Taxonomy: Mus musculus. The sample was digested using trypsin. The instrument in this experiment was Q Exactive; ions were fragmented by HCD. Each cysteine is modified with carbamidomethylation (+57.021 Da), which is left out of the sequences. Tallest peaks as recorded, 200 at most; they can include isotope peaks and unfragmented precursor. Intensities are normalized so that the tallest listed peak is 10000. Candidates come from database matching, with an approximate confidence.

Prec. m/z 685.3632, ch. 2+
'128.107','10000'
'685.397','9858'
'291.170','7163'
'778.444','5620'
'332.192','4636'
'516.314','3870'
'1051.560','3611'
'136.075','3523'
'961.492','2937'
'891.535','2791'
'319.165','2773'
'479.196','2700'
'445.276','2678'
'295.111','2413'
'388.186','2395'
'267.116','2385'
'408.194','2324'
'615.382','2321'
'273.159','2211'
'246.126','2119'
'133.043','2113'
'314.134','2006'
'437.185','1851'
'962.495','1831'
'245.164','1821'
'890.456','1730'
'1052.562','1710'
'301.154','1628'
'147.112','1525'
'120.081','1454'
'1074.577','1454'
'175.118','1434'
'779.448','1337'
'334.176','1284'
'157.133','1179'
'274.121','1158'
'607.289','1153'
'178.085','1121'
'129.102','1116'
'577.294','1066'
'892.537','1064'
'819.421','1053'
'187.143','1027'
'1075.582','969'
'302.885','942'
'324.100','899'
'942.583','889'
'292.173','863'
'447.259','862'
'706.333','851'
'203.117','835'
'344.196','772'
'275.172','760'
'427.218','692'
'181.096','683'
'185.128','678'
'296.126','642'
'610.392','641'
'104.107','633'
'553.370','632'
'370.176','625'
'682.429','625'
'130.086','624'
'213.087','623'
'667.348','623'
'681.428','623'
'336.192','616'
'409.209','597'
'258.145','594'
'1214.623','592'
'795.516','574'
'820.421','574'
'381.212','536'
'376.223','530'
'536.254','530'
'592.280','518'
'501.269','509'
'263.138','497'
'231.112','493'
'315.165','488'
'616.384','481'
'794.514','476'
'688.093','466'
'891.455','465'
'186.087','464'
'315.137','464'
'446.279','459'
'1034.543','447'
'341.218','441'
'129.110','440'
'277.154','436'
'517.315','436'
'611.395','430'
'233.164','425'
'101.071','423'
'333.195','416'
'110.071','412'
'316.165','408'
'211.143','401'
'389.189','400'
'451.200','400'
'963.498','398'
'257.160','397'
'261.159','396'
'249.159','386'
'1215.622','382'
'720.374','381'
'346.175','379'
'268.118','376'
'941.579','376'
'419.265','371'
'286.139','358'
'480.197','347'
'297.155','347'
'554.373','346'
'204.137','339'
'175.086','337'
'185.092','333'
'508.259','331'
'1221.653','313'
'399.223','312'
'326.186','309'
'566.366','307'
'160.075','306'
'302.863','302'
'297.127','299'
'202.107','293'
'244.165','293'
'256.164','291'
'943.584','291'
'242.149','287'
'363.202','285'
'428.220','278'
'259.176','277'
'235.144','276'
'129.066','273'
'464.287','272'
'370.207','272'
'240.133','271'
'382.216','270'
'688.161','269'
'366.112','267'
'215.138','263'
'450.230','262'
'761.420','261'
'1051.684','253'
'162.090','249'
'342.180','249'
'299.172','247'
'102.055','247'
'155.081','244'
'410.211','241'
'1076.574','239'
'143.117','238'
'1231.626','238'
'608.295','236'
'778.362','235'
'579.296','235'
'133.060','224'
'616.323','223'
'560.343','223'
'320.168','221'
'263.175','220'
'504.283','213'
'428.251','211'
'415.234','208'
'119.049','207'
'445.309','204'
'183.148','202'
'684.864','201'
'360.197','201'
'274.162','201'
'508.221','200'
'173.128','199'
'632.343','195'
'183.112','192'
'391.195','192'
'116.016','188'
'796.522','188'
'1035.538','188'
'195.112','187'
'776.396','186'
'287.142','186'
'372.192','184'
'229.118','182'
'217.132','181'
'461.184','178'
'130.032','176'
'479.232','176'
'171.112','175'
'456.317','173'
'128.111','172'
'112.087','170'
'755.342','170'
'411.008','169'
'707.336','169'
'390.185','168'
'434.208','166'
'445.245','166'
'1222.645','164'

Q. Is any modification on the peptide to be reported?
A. Yes. Reportable: acetylation on the N-terminus.

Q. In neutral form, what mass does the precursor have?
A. 1368.712 Da = 2 × (m/z − 1.00728).

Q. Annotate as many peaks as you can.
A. 128.107: a1+, 291.170: a2+, 778.444: y7+, 332.192: y3+, 516.314: y5+, 1051.560: y9+, 136.075: immonium Y, 891.535: y8+, 319.165: b2+, 479.196: b3+, 445.276: y4+, 615.382: y6+, 246.126: CI-CO internal, 133.043: immonium C(cam), 437.185: YCI internal, 1052.562: y9+ iso1, 301.154: b2-H2O+, 147.112: y1+, 779.448: y7+ iso1, 334.176: YVA internal, 157.133: AI-CO internal, 274.121: CI internal, 129.102: y1-H2O+, 892.537: y8+ iso1, 324.100: YC internal, 292.173: a2+ iso1, 447.259: IYVA internal, 275.172: y2+, 185.128: AI internal, 130.086: y1-NH3+, 258.145: y2-NH3+, 1214.623: y10+, 381.212: y7-NH3++, 376.223: IYV internal, 536.254: CIYV internal, 592.280: b4+, 263.138: YV internal, 315.165: y3-NH3+, 616.384: y6+ iso1, 186.087: GQ internal, 446.279: y4+ iso1, 341.218: VAIG internal, 277.154: IY internal, 517.315: y5+ iso1, 101.071: immonium Q, 333.195: y3+ iso1, 451.200: a3+, 257.160: y2-H2O+, 249.159: IY-CO internal, 1215.622: y10+ iso1, 480.197: b3+ iso1, 242.149: AIG internal, 235.144: YV-CO internal, 370.207: AIGQ internal, 761.420: y7-NH3+, 299.172: IGQ internal, 143.117: VA-CO internal, 320.168: b2+ iso1, 428.251: y4-NH3+, 461.184: b3-H2O+, 171.112: VA internal, 755.342: b5+

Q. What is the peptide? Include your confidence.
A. [Acetyl]-LYCIYVAIGQK
ID confidence: probable, 85%
Also possible: other (unlikely, 15%)